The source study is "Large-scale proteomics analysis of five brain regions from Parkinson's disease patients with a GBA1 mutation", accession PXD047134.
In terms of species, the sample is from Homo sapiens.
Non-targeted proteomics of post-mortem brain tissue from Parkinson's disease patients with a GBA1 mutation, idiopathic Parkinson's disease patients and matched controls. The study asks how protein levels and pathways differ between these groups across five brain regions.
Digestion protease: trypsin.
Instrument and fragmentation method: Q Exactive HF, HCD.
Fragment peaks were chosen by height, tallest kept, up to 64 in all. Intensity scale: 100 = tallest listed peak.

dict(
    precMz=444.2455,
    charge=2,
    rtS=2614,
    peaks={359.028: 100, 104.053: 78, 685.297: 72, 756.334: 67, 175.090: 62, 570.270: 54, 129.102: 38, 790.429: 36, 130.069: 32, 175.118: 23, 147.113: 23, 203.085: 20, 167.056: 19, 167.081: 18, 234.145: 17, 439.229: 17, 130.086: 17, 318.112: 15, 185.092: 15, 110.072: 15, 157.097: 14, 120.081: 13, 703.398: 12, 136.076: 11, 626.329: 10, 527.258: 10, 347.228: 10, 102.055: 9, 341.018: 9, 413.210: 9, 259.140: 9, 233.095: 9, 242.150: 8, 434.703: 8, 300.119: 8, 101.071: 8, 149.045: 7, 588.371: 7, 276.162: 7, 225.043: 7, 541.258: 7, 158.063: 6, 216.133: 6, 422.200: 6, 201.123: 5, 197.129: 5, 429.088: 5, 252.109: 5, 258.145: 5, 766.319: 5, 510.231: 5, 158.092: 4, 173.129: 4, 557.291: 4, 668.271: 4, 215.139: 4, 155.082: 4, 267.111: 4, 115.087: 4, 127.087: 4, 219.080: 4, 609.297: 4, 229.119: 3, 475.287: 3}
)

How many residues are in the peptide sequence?
8 residues long.

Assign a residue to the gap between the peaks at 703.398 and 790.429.
The gap equals 87.031 and corresponds to serine (S), which has a residue mass of 87.032.

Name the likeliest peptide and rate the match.
PSDLQLSK
Chance of being right: 99%

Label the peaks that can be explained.
* 147.113 = y(1)
* 234.145 = y(2)
* 347.228 = y(3)
* 475.287 = y(4)
* 588.371 = y(5)
* 703.398 = y(6)
* 790.429 = y(7)
* 185.092 = b(2)
* 300.119 = b(3)
* 541.258 = b(5)
* 129.102 = y(1)-H2O
* 130.086 = y(1)-NH3
* 216.133 = y(2)-H2O
* 167.081 = b(2)-H2O
* 157.097 = a(2)
* 101.071 = Imm-Q

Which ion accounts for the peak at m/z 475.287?
You are looking at y(4) at m/z 475.287, which corresponds to the last 4 residues (QLSK), charge 1+.

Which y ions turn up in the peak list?
y1, y2, y3, y4, y5, y6 and y7.

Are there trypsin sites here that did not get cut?
The peptide contains none.